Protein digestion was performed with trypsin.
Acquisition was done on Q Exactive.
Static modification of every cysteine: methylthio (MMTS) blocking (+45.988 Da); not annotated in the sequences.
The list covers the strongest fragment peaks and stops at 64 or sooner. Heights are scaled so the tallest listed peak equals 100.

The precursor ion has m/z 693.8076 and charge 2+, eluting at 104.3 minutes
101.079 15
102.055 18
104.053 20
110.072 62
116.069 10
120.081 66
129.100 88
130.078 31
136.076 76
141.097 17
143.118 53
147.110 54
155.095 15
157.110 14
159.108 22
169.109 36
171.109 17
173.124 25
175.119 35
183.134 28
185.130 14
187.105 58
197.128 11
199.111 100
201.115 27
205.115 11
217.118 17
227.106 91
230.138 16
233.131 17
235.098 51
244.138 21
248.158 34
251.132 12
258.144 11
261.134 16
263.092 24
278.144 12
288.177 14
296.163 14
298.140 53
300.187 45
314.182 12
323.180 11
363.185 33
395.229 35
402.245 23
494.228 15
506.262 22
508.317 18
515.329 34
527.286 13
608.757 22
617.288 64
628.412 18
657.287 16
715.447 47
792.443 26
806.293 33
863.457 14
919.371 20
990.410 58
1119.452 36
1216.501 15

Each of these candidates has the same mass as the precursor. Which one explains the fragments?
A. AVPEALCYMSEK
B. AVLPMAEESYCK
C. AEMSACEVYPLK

A - AVPEALCYMSEK.

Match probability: 0.99
Annotated peaks:
  136.076 immonium Y
  990.410 y8
  147.110 y1
  143.118 a2
  298.140 PEA internal
  1119.452 y9
  363.185 y3
  806.293 y6
  608.757 y10++
  919.371 y7
  104.053 immonium M
  102.055 immonium E
  657.287 y5
  1216.501 y10
  494.228 y4
  258.144 y2-H2O